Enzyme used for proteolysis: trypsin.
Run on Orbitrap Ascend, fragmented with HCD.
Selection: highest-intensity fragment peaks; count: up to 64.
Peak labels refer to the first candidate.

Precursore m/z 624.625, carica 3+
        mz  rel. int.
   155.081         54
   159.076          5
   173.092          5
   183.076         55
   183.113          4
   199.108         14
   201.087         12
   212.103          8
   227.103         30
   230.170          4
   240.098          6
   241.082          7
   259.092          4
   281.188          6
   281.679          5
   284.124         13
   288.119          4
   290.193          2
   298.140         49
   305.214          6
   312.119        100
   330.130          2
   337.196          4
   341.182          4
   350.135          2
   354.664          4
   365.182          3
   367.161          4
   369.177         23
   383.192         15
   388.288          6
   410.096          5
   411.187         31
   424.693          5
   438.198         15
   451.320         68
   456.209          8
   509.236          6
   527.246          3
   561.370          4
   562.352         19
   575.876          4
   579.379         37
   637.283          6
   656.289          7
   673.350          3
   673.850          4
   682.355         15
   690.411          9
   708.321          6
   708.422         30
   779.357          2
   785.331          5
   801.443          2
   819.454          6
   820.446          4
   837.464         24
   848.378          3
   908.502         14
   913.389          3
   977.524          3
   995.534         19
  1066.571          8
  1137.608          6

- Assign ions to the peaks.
  b3-H3PO4 312.119
y1 451.320
b2-H3PO4 183.076
internal PEA 298.140
y2 579.379
b4-H3PO4 411.187
y3 708.422
internal PE 227.103
y4 837.464
internal PEAA 369.177
y2-NH3 562.352
y6 995.534
y10 2+ 682.355
y5 908.502
internal PE-CO 199.108
internal AE 201.087
y3-H2O 690.411
internal PEAAS 456.209
y7 1066.571
internal EE-H2O 241.082
y4-H2O 819.454
y8 1137.608
b7-H3PO4 708.321
b6-H3PO4 637.283
whole tag 305.214
y2-NH3 2+ 281.679
b3 410.096
internal AS 159.076
internal AE-CO 173.092
internal EE 259.092
y2-H2O 561.370
internal SAE 288.119
y10-H2O 2+ isotope 673.850
y10-H2O 2+ 673.350
internal PEAASA 527.246
y6-H2O 977.524
y2 2+ 290.193
b8-H3PO4 779.357
internal AEE 330.130

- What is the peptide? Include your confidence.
  (+42.01)-S(+79.97)AEVPEAASAEEQK(+304.21) [99%]